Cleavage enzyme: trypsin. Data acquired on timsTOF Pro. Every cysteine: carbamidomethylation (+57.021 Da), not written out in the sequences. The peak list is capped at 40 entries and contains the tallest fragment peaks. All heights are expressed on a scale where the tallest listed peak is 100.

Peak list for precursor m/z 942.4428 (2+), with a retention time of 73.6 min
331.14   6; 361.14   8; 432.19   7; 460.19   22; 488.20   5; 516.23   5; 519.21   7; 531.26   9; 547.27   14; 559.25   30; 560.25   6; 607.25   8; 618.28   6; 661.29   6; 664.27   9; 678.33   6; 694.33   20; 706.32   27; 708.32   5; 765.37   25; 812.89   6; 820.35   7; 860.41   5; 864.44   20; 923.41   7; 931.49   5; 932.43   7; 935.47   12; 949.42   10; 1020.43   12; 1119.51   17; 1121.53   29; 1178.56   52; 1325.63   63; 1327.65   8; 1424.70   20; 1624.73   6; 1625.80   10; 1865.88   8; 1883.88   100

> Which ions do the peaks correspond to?
547.27 y5, 694.33 y6, 765.37 y7, 864.44 y8, 935.47 y9, 1121.53 y11, 1178.56 y12, 1325.63 y13, 1424.70 y14, 812.89 y16 2+, 331.14 b3, 460.19 b4, 559.25 b5, 706.32 b6, 820.35 b8, 949.42 b9, 1020.43 b10, 1119.51 b11, 432.19 a4, 531.26 a5, 1883.88 parent

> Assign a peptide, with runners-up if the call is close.
VCAEVFGGEAVAFDGIDK
Confidence: 99%

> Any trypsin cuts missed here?
No site was missed.

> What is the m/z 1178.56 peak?
That peak, m/z 1178.56, is y12: the last 12 residues (GGEAVAFDGIDK), charge 1+.

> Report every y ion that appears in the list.
y5, y6, y7, y8, y9, y11, y12, y13, y14 and y16.

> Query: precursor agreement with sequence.
Error in ppm: -3.2 (calculated m/z 942.4458).